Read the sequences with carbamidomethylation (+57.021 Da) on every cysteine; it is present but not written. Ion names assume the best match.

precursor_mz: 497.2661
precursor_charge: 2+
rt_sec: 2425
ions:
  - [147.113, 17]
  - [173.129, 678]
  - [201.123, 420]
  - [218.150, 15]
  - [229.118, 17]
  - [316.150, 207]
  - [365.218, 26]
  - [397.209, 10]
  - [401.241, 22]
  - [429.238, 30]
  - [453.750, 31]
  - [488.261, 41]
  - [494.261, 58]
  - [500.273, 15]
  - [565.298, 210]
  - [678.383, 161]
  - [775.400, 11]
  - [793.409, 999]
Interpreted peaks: y1 147.113, a2 173.129, b2 201.123, y2 218.150, int(LD) 229.118, b3 316.150, y3 365.218, y7^2+ 397.209, a4 401.241, b4 429.238, y8^2+ 453.750, prec-H2O^2+ 488.261, y4 494.261, b5 500.273, y5 565.298, y6 678.383, y7-H2O 775.400, y7 793.409
Putative IDs: {"SLDLAEFAK": "almost certain, 99%"}
PTMs: none
Chemical formula: C45H72N10O15
Precursor error: -0.2 ppm
Share of listed intensity explained: 100%
Measured neutral mass: 992.518 Da

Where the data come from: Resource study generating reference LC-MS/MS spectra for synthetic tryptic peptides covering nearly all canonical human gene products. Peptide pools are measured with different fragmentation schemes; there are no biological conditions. Fragmentation = HCD. The sample consists of synthetic peptides.